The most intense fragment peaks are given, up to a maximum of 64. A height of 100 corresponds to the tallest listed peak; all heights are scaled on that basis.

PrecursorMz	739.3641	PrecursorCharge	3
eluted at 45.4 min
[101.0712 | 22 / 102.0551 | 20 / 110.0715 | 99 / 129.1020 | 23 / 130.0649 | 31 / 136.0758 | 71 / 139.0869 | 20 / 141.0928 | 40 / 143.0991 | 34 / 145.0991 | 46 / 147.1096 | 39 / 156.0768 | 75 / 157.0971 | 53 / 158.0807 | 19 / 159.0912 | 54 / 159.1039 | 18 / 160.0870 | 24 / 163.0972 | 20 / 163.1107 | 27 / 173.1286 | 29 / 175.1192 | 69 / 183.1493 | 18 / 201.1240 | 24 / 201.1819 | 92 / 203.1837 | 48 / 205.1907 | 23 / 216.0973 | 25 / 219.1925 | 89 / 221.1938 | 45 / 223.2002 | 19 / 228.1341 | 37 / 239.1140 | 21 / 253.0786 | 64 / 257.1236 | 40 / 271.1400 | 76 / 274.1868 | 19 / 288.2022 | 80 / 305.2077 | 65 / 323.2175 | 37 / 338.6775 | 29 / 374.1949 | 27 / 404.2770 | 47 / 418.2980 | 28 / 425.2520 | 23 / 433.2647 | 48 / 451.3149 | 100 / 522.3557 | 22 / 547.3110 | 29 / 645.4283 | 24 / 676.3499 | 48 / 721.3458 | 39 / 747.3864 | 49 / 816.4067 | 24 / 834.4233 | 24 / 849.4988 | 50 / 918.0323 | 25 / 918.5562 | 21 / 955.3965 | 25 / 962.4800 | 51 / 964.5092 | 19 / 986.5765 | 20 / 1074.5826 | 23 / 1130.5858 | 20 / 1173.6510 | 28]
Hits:
* [iTRAQ8plex]-QNEASQVSITSTDFFTH	99%
Modified residues: an iTRAQ 8-plex tag on the N-terminus
Theoretical neutral mass: 2215.0700 Da
Error: +0.2 ppm
Backbone bonds with an ion: 9 of 16
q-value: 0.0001
Precursor neutral mass: 2215.070 Da
Residues the ladder does not order: V7-I9, T10-F15
Identified fragments:
156.0768: y1
257.1236: y2
955.3965: y8
433.2647: b1
547.3110: b2
676.3499: b3
747.3864: b4
834.4233: b5
962.4800: b6
239.1140: y2-H2O
816.4067: b5-H2O
1130.5858: b8-H2O
101.0712: immonium Q
102.0551: immonium E
110.0715: immonium H

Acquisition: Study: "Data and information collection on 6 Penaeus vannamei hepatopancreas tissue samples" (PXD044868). Sample source (organism): Penaeus vannamei. The sample: material: hepatopancreas; treatment: white spot syndrome virus infection; time: 12 h post infection. Protease: trypsin. Data were collected on Q Exactive HF.